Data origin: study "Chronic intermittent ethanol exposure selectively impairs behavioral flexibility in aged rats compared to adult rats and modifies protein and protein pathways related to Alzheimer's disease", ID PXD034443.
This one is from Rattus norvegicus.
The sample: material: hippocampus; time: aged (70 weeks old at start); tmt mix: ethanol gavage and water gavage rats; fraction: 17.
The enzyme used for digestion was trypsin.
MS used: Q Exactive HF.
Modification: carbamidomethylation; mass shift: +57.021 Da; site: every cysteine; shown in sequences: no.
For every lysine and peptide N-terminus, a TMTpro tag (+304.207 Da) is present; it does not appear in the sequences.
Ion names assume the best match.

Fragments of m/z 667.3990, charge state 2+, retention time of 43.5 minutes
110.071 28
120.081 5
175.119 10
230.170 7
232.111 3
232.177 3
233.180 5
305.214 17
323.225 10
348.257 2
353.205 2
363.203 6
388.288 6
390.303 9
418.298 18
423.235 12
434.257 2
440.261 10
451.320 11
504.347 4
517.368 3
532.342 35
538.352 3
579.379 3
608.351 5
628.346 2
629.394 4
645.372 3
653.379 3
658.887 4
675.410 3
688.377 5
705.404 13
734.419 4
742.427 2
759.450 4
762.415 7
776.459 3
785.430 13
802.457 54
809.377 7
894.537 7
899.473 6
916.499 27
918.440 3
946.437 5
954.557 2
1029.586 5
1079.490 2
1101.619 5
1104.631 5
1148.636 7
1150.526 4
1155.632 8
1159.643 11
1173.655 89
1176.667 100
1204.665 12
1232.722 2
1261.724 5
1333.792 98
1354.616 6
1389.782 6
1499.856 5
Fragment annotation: 175.119: y1; 440.261: y4; 608.351: y6; 705.404: y7; 353.205: y7++; 802.457: y8; 916.499: y9; 418.298: b1; 532.342: b2; 629.394: b3; 894.537: b6; 423.235: y4-NH3; 688.377: y7-NH3; 785.430: y8-NH3; 899.473: y9-NH3; 390.303: a1; 504.347: a2; 658.887: parent-NH3++; 1333.792: parent; 363.203: internal PPPA; 305.214: cleaved tag
Peptide matches:
1. LNPPPAPPAR, probability 99%
Modified residues: only the fixed ones
Monoisotopic mass: 1332.7839 Da
Error: -0.3 ppm
Protein match: WAS/WASL-interacting protein family member 3 (Wipf3, Q9Z0G8)
Residues: 384-393
Stretches of unproven order: P5-A6, P7-A9